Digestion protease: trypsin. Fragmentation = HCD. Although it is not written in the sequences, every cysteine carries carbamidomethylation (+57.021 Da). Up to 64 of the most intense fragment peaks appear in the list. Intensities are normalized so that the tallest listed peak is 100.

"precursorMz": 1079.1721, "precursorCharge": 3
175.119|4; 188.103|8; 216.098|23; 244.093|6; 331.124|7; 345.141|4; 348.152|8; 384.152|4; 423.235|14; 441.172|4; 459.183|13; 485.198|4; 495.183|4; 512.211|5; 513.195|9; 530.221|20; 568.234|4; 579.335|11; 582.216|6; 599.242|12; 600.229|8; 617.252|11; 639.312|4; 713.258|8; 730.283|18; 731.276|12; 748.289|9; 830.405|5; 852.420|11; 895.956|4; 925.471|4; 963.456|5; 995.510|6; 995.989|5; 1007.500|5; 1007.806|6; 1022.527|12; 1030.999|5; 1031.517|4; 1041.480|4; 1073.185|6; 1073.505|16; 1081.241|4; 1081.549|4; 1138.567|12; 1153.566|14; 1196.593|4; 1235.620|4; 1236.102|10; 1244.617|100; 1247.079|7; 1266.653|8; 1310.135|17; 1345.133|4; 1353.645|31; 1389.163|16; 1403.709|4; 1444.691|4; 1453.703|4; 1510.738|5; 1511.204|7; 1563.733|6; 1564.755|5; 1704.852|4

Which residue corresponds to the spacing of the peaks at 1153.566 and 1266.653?
A residue mass of 113.084, that of leucine or isoleucine (L/I), matches the observed gap of 113.087.

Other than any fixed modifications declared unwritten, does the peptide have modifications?
The answer is no.

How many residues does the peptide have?
Peptide length = 29 residues.

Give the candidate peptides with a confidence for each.
NTDQASMPDNTAAQKVCHLMGINVTDFTR
How sure: firm, 99%
Other candidates: none

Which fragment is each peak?
175.12 = y1 | 423.24 = y3 | 639.31 = y5 | 852.42 = y7 | 1022.53 = y9 | 1153.57 = y10 | 1266.65 = y11 | 1403.71 = y12 | 1563.73 = y13 | 895.96 = y15++ | 995.51 = y17++ | 1081.55 = y19++ | 1138.57 = y20++ | 1244.62 = y22++ | 1310.14 = y23++ | 1353.65 = y24++ | 1389.16 = y25++ | 216.10 = b2 | 331.12 = b3 | 459.18 = b4 | 530.22 = b5 | 617.25 = b6 | 748.29 = b7 | 1236.10 = y22-NH3++ | 1345.13 = y24-NH3++ | 1444.69 = y26-NH3++ | 441.17 = b4-H2O | 512.21 = b5-H2O | 513.20 = b5-NH3 | 599.24 = b6-H2O | 600.23 = b6-NH3 | 730.28 = b7-H2O | 188.10 = a2 | 244.09 = int. DQ | 345.14 = int. TDQ

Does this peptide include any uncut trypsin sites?
1, after K15.

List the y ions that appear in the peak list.
y1, y3, y5, y7, y9, y10, y11, y12, y13, y15, y17, y19, y20, y22, y23, y24 and y25.

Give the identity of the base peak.
m/z 1244.617 is labelled y22++, which refers to the last 22 residues (PDNTAAQKVCHLMGINVTDFTR), charge 2+.

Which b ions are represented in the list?
b2, b3, b4, b5, b6 and b7.